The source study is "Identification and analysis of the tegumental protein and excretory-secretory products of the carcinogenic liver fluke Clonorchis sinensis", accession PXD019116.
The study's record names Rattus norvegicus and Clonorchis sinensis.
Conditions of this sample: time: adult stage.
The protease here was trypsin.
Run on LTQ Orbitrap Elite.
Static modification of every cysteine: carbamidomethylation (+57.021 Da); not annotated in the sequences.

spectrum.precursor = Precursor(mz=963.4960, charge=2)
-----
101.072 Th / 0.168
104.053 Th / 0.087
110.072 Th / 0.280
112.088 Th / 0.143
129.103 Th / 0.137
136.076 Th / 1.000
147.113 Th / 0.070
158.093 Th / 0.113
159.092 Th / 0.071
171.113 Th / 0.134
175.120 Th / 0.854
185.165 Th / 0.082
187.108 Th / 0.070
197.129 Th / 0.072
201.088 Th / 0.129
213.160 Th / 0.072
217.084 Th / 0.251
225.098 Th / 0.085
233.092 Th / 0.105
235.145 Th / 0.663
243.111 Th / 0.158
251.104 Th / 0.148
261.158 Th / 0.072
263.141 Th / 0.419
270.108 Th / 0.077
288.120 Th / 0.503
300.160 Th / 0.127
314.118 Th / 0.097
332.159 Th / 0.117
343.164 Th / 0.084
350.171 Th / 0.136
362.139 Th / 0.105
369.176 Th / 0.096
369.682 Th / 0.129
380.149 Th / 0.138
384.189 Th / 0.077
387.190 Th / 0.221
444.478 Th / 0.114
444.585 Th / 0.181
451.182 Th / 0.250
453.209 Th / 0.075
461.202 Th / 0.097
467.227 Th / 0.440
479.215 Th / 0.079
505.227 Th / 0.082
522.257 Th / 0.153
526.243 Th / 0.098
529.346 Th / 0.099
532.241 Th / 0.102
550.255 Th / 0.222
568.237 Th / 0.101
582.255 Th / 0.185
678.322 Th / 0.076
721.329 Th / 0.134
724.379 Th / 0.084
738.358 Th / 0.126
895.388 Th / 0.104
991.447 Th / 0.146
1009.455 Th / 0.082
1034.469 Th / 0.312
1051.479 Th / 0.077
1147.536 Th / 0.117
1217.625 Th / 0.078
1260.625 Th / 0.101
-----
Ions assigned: 175.120: y(1) +R, 467.227: y(3) +YE, 582.255: y(4) +D, 738.358: y(5) +R, 1051.479: y(8) +PTD, 526.243: y(8)++, 724.379: y(12)++, 263.141: b(2) +VY, 350.171: b(3) +S, 479.215: b(4) +E, 550.255: b(5) +A, 158.093: y(1)-NH3, 721.329: y(5)-NH3, 1034.469: y(8)-NH3, 1147.536: y(9)-NH3, 1260.625: y(10)-NH3, 332.159: b(3)-H2O, 461.202: b(4)-H2O, 532.241: b(5)-H2O, 235.145: a(2), 522.257: a(5), 171.113: int. AV, 185.165: int. VL-CO, 201.088: int. EA, 213.160: int. VL, 217.084: int. SE, 233.092: int. YS-H2O, 251.104: int. YS, 270.108: int. SEA-H2O, 288.120: int. SEA, 362.139: int. YSE-H2O, 380.149: int. YSE, 387.190: int. SEAV, 451.182: int. YSEA, 112.088: immonium R-NH3, 136.076: immonium Y
Call: VYSEAVLLPTDRDYER (0.99)
Modifications: none; Molecular formula: C85H132N22O29; Calculated monoisotopic mass: 1924.9531 Da; Error: +12.7 ppm; Cleavages seen: 9 of 15; Order not shown by the fragments: V1-Y2, V6-L8, P9-D11, Y14-E15